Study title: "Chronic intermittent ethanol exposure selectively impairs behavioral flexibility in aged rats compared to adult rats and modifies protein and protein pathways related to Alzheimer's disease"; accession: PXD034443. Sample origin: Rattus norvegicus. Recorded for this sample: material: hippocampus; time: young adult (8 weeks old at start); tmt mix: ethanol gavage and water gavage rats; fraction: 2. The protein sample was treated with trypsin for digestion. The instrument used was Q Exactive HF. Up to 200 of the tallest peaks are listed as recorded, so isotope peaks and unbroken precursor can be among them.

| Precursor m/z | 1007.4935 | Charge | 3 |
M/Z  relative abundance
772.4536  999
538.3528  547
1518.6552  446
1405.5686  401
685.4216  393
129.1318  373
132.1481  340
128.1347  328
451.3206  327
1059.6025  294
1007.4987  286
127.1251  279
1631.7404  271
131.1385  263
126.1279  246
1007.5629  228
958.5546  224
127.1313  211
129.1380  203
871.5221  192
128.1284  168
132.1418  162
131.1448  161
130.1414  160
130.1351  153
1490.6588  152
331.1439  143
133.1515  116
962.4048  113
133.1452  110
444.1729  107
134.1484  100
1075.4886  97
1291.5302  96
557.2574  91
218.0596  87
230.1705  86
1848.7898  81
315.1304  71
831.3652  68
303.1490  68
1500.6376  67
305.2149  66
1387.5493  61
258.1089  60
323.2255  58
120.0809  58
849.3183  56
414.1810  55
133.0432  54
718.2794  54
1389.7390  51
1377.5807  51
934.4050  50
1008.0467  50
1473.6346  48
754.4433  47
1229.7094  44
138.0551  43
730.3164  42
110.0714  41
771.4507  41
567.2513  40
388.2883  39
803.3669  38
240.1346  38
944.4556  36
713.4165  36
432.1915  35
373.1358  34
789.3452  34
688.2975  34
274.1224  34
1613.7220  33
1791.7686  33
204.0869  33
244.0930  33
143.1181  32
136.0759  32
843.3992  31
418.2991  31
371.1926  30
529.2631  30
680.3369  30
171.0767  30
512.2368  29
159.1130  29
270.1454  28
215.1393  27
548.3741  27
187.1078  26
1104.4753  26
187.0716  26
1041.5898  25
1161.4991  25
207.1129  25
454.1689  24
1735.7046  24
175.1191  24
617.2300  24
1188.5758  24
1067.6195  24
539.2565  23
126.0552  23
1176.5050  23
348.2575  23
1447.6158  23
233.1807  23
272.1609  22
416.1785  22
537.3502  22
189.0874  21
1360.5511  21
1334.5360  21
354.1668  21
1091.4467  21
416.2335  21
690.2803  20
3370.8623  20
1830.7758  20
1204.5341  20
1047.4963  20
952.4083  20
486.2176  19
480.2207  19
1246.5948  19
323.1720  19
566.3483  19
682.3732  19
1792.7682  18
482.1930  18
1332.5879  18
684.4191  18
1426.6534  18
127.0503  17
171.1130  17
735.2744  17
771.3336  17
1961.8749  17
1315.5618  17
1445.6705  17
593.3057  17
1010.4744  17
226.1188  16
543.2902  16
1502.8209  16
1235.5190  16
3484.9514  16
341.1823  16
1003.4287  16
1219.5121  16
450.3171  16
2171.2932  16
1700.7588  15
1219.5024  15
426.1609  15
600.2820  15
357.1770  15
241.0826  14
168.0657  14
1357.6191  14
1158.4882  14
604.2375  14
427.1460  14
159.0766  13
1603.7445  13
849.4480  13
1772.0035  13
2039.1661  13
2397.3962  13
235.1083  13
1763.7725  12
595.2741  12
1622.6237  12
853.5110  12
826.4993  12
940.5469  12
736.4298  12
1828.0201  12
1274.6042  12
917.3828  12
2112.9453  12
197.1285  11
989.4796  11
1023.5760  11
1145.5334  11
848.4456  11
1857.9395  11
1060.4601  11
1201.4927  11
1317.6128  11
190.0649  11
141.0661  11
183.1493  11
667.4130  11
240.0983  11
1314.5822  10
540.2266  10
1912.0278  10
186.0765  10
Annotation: y4 at 772.4536, y2 at 538.3528, b13 at 1518.6552, b12 at 1405.5686, y3 at 685.4216, reporter at 129.1318, reporter at 132.1481, reporter at 128.1347, y1 at 451.3206, y7 at 1059.6025, prec(3+) at 1007.4987, reporter at 127.1251, b14 at 1631.7404, reporter at 131.1385, reporter at 126.1279, y6 at 958.5546, reporter at 127.1313, reporter at 129.1380, y5 at 871.5221, reporter at 128.1284, reporter at 132.1418, reporter at 131.1448, reporter at 130.1414, reporter at 130.1351, a13 at 1490.6588, internal IC(cam)G at 331.1439, reporter at 133.1515, reporter at 133.1452, b4 at 444.1729, reporter at 134.1484, b19(2+) at 1075.4886, b11 at 1291.5302, b5 at 557.2574, internal C(cam)G at 218.0596, b16 at 1848.7898, b3 at 315.1304, b13-H2O at 1500.6376, cleaved tag at 305.2149, b12-H2O at 1387.5493, internal QE at 258.1089, immonium F at 120.0809, immonium C(cam) at 133.0432, y10 at 1389.7390, a12 at 1377.5807, b8-H2O at 934.4050, y4-H2O at 754.4433, y9 at 1229.7094, immonium H at 110.0714, internal C(cam)GIT at 432.1915, internal DQE at 373.1358, b7 at 789.3452, b6 at 688.2975, internal IC(cam) at 274.1224, b14-H2O at 1613.7220, b15 at 1791.7686, internal DQ at 244.0930, internal GI-CO at 143.1181, immonium Y at 136.0759, internal QEL at 371.1926, a5 at 529.2631, internal TS-H2O at 171.0767, internal SV-CO at 159.1130, internal IT at 215.1393, internal SV at 187.1078, b2 at 187.0716, y7-H2O at 1041.5898, internal SF-CO at 207.1129, internal SHDN at 454.1689, b10 at 1176.5050, internal GIT at 272.1609, a4 at 416.1785, internal TS at 189.0874, b16-H2O at 1830.7758, b8 at 952.4083, internal DQEL at 486.2176, internal HDNI at 480.2207, b15 iso1 at 1792.7682, internal GI at 171.1130, b7-H2O at 771.3336, b17 at 1961.8749, y11 at 1502.8209, b4-H2O at 426.1609, b10-H2O at 1158.4882, b4-NH3 at 427.1460, a2 at 159.0766, a14 at 1603.7445, internal SF at 235.1083, a15 at 1763.7725, y5-H2O at 853.5110, y6-H2O at 940.5469, internal IT-H2O at 197.1285, internal C(cam)G-CO at 190.0649, y3-H2O at 667.4130, internal QE-H2O at 240.0983, b5-NH3 at 540.2266
Suggested sequence: ADQELMTYSHDNIIC(cam)GITSVSFSK(tmtpro)
ID confidence: 99%
Close rivals: n/a
Formula: C124[13C]7H207N31[15N]2O44S2
Precursor error: -0.2 ppm
Intensity explained: 79%
Bond coverage: 21 of 23
Neutral mass: 3019.459 Da